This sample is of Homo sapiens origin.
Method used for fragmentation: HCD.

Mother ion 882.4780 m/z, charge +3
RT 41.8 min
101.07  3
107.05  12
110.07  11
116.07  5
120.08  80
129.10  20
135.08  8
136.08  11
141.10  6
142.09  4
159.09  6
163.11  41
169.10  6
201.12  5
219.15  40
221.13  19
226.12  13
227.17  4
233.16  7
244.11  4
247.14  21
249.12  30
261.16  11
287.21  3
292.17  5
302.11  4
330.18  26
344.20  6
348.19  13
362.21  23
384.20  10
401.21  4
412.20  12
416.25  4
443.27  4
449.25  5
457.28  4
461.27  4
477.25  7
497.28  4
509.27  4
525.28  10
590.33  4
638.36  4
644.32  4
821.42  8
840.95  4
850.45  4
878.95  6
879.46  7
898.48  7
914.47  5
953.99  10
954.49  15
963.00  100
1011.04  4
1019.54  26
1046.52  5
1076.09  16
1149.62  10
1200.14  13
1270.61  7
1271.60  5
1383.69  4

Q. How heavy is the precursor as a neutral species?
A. The neutral mass is 2644.412 Da, from (m/z − 1.00728) × 3.

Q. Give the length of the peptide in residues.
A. Residues: 22.

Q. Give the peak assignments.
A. {"H immonium": 110.07, "F immonium": 120.08, "Y immonium": 136.08, "internal-PA-CO": 141.10, "W immonium": 159.09, "internal-PA": 169.10, "internal-VT": 201.12, "a2": 219.15, "internal-TF-CO": 221.13, "internal-PAG": 226.12, "internal-LL": 227.17, "internal-FL-CO": 233.16, "internal-GW": 244.11, "b2": 247.14, "internal-TF": 249.12, "internal-FL": 261.16, "b3-H2O": 330.18, "internal-TFL-H2O": 344.20, "b3": 348.19, "internal-TFL": 362.21, "y3": 401.21, "internal-PAGW": 412.20, "internal-VTFL": 461.27, "b4-H2O": 477.25, "internal-PAGWI": 525.28, "b5-H2O": 590.33, "internal-PAGWIL": 638.36, "y10^2": 644.32, "y6": 821.42, "y13^2": 850.45, "y14^2": 878.95, "y14^2 iso1": 879.46, "y15^2": 914.47, "y16-H2O^2": 953.99, "y16-NH3^2": 954.49, "y16^2": 963.00, "y17-NH3^2": 1011.04, "y17^2": 1019.54, "y8-NH3": 1046.52, "y18^2": 1076.09, "y19^2": 1149.62, "y20^2": 1200.14, "y10-NH3": 1270.61, "y11-NH3": 1383.69}

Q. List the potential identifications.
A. FVTFLLPAGWILSHLETYRRPE
Posterior probability: 99%

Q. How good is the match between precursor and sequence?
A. Expected m/z 882.4795; deviation -1.7 ppm.

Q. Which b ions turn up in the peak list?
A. b2 and b3.